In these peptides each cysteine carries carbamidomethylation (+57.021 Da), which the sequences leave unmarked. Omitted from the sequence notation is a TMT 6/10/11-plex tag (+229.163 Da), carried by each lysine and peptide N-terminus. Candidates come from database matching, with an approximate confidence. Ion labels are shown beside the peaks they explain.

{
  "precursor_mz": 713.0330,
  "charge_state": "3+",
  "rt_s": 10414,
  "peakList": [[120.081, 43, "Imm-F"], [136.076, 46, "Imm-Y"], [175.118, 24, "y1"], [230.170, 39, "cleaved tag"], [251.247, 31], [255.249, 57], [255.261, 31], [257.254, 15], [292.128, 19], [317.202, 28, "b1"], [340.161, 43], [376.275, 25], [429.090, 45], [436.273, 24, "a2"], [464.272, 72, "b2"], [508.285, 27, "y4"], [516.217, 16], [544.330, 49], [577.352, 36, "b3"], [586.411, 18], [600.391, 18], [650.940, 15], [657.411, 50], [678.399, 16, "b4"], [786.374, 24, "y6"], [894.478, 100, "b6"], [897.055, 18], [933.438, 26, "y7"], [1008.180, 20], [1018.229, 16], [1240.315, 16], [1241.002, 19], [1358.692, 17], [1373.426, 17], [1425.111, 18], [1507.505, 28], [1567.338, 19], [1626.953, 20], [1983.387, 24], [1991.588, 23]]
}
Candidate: SFITTDVNPFYDSFVR [99%]
Modifications: only the fixed ones
Precursor mass error: +1.9 ppm
Protein: Leucine--tRNA ligase, cytoplasmic (A0A3Q2D199)
Protein's organism: Cyprinodon variegatus
Precursor neutral mass: 2136.077 Da
Order not shown by the fragments: T5-D6, V7-P9, Y11-D12, S13-V15

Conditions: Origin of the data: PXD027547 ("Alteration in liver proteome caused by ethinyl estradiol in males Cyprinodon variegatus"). Sample: Cyprinodon variegatus. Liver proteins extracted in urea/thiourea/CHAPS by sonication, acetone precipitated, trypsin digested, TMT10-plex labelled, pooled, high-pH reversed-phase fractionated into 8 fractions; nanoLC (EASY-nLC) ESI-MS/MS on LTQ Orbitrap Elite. Digestion: trypsin. Spectrometer: LTQ Orbitrap Elite.